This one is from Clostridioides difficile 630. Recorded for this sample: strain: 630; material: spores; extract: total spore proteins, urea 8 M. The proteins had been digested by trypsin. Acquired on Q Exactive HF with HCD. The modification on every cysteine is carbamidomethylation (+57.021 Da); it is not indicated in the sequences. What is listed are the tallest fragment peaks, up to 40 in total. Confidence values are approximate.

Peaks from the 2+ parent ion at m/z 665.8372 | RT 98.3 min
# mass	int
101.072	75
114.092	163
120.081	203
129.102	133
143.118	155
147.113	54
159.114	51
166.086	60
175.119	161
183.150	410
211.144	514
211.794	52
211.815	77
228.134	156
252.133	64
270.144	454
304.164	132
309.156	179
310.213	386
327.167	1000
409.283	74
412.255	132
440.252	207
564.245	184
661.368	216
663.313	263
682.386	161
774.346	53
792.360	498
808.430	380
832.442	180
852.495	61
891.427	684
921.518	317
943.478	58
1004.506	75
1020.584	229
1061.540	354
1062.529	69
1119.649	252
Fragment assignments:
- 175.119: y1
- 304.164: y2
- 564.245: y4
- 663.313: y5
- 792.360: y6
- 891.427: y7
- 1004.506: y8
- 1061.540: y9
- 270.144: b2
- 327.167: b3
- 440.252: b4
- 774.346: y6-H2O
- 252.133: b2-H2O
- 309.156: b3-H2O
- 114.092: a1
- 412.255: a4
- 101.072: immonium Q
Best hit: (fo)-IQGLVEVMEER, good, 85%; alternatively none of these, speculative, 15%
Modified residues: formylation on the N-terminus
Formula: C56H95N15O20S
Calculated monoisotopic mass: 1329.6599 Da
Error: -0.0 ppm
Matched intensity: 52%
Bond coverage: 8 of 10
Observed mass: 1329.660 Da
Order not fixed by the main ion series: I1-Q2, M8-E9